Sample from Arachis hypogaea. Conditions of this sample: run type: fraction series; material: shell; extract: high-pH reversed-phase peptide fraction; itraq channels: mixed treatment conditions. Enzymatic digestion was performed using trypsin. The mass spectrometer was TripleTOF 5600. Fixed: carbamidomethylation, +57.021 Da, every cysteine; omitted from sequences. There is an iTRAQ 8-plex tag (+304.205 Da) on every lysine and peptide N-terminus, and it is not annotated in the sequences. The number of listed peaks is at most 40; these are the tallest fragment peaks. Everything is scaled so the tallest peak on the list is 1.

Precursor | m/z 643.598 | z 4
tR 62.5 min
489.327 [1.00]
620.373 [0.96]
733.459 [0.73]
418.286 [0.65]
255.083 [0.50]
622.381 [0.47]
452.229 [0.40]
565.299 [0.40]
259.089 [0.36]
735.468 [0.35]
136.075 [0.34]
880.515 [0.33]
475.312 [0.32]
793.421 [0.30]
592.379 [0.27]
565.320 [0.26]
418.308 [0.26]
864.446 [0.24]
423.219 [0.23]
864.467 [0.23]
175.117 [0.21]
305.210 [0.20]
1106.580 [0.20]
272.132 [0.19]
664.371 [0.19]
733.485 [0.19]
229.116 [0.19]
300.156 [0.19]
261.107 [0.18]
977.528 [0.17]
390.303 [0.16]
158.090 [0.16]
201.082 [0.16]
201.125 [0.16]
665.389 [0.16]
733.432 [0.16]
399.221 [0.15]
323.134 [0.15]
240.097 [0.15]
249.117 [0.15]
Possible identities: {"LAMLFEQAGTVEIAEVIYNR": "near certain"}
PTMs: only the fixed ones
Molecular formula: C109[13C]7H187N28[15N]O34S
Calculated mass: 2570.3721 Da
Share of listed intensity explained: 60%
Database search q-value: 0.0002
Labelled peaks: 136.08 = imm(Y), 158.09 = y1-NH3, 175.12 = y1, 229.12 = internal-VE, 272.13 = y2-NH3, 305.21 = intact tag, 390.30 = a1, 418.29 = b1, 452.23 = y3, 489.33 = b2, 565.30 = y4, 592.38 = a3, 620.37 = b3, 664.37 = y5, 733.46 = b4, 793.42 = y6, 864.47 = y7, 880.52 = b5, 977.53 = y8, 1106.58 = y9